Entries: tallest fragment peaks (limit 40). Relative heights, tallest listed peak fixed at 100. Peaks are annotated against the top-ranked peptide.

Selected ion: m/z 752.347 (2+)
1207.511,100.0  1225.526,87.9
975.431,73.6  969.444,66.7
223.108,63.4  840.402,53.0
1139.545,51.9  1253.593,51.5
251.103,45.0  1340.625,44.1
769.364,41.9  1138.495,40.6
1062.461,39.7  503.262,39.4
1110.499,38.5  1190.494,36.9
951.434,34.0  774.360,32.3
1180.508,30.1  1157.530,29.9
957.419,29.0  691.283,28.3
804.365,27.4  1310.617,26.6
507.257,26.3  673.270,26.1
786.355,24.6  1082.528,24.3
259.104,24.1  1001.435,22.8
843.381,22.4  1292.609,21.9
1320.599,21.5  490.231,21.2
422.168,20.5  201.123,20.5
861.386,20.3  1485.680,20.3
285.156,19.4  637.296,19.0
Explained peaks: 503.26: y4, 769.36: y6, 840.40: y7, 969.44: y8, 1082.53: y9, 1139.55: y10, 1253.59: y11, 1340.63: y12, 251.10: b2, 422.17: b4, 1001.44: b9, 1138.50: b10, 1225.53: b11, 951.43: y8-H2O, 1207.51: b11-H2O, 1320.60: b12-H2O, 223.11: a2, 1110.50: a10, 201.12: SI internal, 259.10: SNG internal, 285.16: NGL internal
ID: YSNGLEAHEHSIF (very high, 99%)
Modified residues: none
Formula: C67H94N18O22
Theoretical neutral mass: 1502.6790 Da
Intensity explained: 62%
Bond coverage: 10 of 12
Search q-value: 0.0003
Protein: Acetyl-CoA carboxylase (ACC1, Q00955)
Location: 914-926
Species: Saccharomyces cerevisiae
Observed mass: 1502.679 Da
Order not fixed by the main ion series: H8-E9, I12-F13

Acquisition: The sample analysed here came from Saccharomyces cerevisiae. Experimental condition: material: affinity pull-down eluate. Proteolysis was carried out with trypsin. Measurements were performed with Orbitrap Fusion Lumos as the instrument. Where isotope peaks gave a fragment's charge, it was converted to its singly charged m/z.